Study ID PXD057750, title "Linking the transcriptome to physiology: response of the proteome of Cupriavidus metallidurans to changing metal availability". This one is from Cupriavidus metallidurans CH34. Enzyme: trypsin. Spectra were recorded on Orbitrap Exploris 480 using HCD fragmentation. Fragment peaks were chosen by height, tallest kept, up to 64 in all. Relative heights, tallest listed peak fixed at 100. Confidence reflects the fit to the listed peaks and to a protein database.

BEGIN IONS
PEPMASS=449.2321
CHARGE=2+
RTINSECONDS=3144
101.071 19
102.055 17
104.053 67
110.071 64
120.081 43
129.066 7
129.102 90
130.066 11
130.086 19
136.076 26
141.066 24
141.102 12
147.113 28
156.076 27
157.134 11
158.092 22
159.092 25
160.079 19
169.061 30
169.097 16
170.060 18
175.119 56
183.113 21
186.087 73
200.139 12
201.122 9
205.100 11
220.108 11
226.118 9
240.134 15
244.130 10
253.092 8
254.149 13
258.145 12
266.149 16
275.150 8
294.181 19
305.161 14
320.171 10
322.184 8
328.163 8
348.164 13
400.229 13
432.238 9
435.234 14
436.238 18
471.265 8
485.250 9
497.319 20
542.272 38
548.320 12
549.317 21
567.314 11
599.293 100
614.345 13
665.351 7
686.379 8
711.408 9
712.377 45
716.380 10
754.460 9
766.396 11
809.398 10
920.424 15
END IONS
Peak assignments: [(175.119, "y_1"), (322.184, "y_2"), (485.250, "y_3"), (542.272, "y_4"), (599.293, "y_5"), (712.377, "y_6"), (186.087, "b_2"), (305.161, "y_2-NH3"), (809.398, "y_7-NH3"), (169.061, "b_2-NH3"), (158.092, "a_2"), (120.081, "F immonium"), (136.076, "Y immonium")]
Candidate: ANLGGYFR (prob. 99%)
Modified residues: none; Molecular formula: C41H60N12O11; Monoisotopic mass: 896.4505 Da; Error: -0.9 ppm; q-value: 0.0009; From protein: Phosphoribosylformylglycinamidine synthase (purL, Q1LM77); Location: 409-416; Taxon: Cupriavidus metallidurans